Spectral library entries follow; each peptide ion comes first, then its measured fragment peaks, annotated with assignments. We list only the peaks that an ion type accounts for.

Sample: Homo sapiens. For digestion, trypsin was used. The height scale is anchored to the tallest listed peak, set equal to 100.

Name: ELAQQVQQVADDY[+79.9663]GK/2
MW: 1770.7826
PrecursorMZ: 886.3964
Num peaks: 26
257.12 11 int(QQ)
314.17 17 b3+
424.22 13 b4-H2O+
552.28 36 b5-H2O+
562.20 30 y4+
570.28 43 b5+
651.34 67 b6-H2O+
652.33 19 b6-NH3+
669.36 100 b6+
677.22 65 y5+
729.81 19 y12++
748.25 59 y6+
765.34 18 y13++
797.42 17 b7+
847.32 49 y7+
877.89 89 parent-NH3++
907.46 14 b8-H2O+
925.47 19 b8+
958.36 22 y8-NH3+
975.38 27 y8+
1006.54 13 b9-H2O+
1024.54 22 b9+
1086.41 16 y9-NH3+
1103.44 30 y9+
1202.51 11 y10+
1330.57 29 y11+
Est. probability: 0.99

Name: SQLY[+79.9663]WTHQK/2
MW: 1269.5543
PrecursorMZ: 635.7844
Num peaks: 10
216.09 21 b2+
412.23 27 y3+
513.28 22 y4+
528.23 37 y7++
572.21 22 b4+
699.36 44 y5+
841.33 14 b6-H2O+
942.38 52 y6+
996.40 11 b7+
1055.47 100 y7+
Est. probability: 0.99